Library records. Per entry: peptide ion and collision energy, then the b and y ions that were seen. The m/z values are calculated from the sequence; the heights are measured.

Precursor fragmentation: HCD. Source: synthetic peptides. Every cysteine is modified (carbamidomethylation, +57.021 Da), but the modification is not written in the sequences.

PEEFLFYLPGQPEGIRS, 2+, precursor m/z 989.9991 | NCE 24
227.103	6	b2
262.151	4	y2
356.145	15	b3
432.257	3	y4
503.214	16	b4
616.298	20	b5
658.352	20	y6
763.366	17	b6
786.410	2	y7
843.432	3	y8
926.429	22	b7
937.478	3	b16++
940.485	100	y9
941.473	39	y16++
1039.514	32	b8
1053.569	25	y10
1136.566	1	b9
1216.632	19	y11
1321.646	5	b11
1363.700	15	y12
1476.785	4	y13
1623.853	2	y14

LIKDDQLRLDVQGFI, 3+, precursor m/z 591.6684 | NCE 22
132.102	23	y1
227.175	2	b2
279.170	7	y2
336.192	4	y3
464.250	1	y4
605.843	2	b10++
655.377	7	b11++
719.407	28	b12++
747.917	100	b13++
821.452	68	b14++

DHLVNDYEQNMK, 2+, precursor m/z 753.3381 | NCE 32
147.113	4	y1
253.093	100	b2
278.153	5	y2
366.177	63	b3
392.196	9	y3
465.246	12	b4
520.255	8	y4
579.289	3	b5
649.297	6	y5
694.315	6	b6
695.825	6	y11++
812.361	11	y6
857.379	4	b7
927.388	7	y7
986.421	5	b8
1041.431	28	y8
1114.480	3	b9
1140.499	30	y9
1228.523	3	b10
1253.583	20	y10

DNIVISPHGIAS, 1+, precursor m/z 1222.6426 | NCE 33
230.077	65	b2
343.161	100	b3
442.230	58	b4
484.251	49	y5
555.314	10	b5
581.304	75	y6
642.346	7	b6
668.336	34	y7
781.420	10	y8
876.457	8	b8
880.489	6	y9
933.479	26	b9
993.573	5	y10
1046.563	16	b10
1107.616	3	y11
1117.600	9	b11

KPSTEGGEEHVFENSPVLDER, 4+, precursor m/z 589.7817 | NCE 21
266.640	9	y4++
304.162	14	y2
364.701	100	y6++
408.217	8	y7++
419.188	21	y3
476.553	1	b13+++
514.567	3	b14+++
532.273	60	y4
543.578	18	b15+++
567.269	3	y14+++
575.929	3	b16+++
576.270	7	b11++
586.276	11	y15+++
608.951	3	b17+++
631.341	18	y5
646.646	1	b18+++
649.804	6	b12++
714.326	18	b13++
728.394	45	y6
771.347	51	b14++
814.863	99	b15++
912.924	15	b17++

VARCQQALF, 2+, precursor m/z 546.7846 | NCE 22
166.086	20	y1
171.113	3	b2
279.170	28	y2
327.214	3	b3
350.207	4	y3
372.185	5	b6++
407.703	71	b7++
464.245	100	b8++
615.303	4	b5
743.362	15	b6
814.399	59	b7
922.456	3	y7
927.483	24	b8

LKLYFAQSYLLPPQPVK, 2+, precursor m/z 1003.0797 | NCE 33
147.113	5	y1
242.186	10	b2
343.234	18	y3
355.270	9	b3
518.334	4	b4
568.345	6	y5
665.398	100	y6
736.439	1	b6
778.482	8	y7
891.566	5	y8
946.538	1	y16++
1054.630	5	y9
1114.593	2	b9
1141.662	8	y10
1227.677	6	b10
1269.720	7	y11
1340.761	18	y12
1487.826	5	y13
1650.889	2	y14

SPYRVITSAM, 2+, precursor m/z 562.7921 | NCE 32
150.058	100	y1
185.092	8	b2
221.095	41	y2
302.166	6	b5++
308.127	5	y3
358.708	6	b6++
409.175	5	y4
409.232	10	b7++
504.257	12	b4
519.276	16	y9++
603.325	21	b5
716.409	39	b6
777.429	4	y7
817.457	28	b7
904.489	48	b8
940.492	13	y8
975.526	49	b9

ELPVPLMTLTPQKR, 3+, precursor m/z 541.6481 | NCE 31
175.119	2	y1
216.140	2	y3++
243.134	5	b2
264.666	1	y4++
487.776	6	y8++
528.325	9	y4
544.318	3	y9++
592.845	100	y10++
629.373	7	y5
642.379	5	y11++
690.905	15	y12++
742.457	4	y6
843.505	8	y7
974.545	8	y8
1087.629	1	y9
1184.682	5	y10

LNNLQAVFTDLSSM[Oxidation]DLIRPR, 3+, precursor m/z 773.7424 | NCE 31
175.119	31	y1
228.134	80	b2
272.172	20	y2
327.724	6	y5++
342.177	67	b3
428.273	7	y3
455.261	18	b4
602.329	33	y10++
654.441	27	y5
659.843	10	y11++
710.367	25	y12++
783.901	46	y13++
833.435	58	y14++
868.954	100	y15++
932.983	84	y16++
989.525	37	y17++
1046.546	34	y18++
1103.568	12	y19++